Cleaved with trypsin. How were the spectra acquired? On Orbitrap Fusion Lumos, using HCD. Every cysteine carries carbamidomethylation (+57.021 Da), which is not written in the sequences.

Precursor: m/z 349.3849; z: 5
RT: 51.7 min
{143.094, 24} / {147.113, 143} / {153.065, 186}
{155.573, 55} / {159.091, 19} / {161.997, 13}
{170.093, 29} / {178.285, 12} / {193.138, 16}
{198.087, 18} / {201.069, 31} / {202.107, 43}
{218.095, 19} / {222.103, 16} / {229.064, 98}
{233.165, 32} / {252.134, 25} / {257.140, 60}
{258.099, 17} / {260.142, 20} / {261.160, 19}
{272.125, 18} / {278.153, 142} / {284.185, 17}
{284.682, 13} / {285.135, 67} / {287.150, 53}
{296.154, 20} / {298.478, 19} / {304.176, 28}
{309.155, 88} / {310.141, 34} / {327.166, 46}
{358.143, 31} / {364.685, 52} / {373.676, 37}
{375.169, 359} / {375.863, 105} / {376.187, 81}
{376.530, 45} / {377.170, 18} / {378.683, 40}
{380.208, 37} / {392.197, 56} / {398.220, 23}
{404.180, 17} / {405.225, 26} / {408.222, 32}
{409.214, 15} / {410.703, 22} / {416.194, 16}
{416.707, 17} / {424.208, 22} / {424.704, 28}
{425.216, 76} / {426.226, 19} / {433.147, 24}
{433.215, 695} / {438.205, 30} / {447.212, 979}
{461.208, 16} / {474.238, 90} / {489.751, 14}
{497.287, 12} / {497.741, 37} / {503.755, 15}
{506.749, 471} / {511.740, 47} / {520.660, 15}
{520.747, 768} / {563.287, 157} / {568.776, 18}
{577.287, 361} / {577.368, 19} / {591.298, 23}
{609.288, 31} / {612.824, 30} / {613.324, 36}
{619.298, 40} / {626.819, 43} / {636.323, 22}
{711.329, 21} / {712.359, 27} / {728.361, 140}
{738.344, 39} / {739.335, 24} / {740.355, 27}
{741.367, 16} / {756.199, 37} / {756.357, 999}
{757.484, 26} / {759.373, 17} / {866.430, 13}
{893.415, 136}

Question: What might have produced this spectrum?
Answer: FREWHHFLVVNMK (confidence 99%)

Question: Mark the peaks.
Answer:
147.113	y1
159.091	imm. W
233.165	internal FL-CO
257.140	internal HF-CO
260.142	y2-H2O
261.160	internal FL
278.153	y2
285.135	internal HF
287.150	b2-NH3
298.478	b6^3
304.176	b2
375.169	y3-NH3
378.683	b5^2
392.197	y3
398.220	internal HFL
405.225	a3
416.194	b3-NH3
433.215	b3
438.205	b6-H2O^2
447.212	b6^2
474.238	y4-NH3
497.287	internal HFLV
511.740	b7-H2O^2
520.747	b7^2
568.776	b8-NH3^2
577.287	b8^2
609.288	internal REWH
619.298	b4
626.819	b9^2
728.361	a5
738.344	b5-H2O
739.335	b5-NH3
756.357	b5
893.415	b6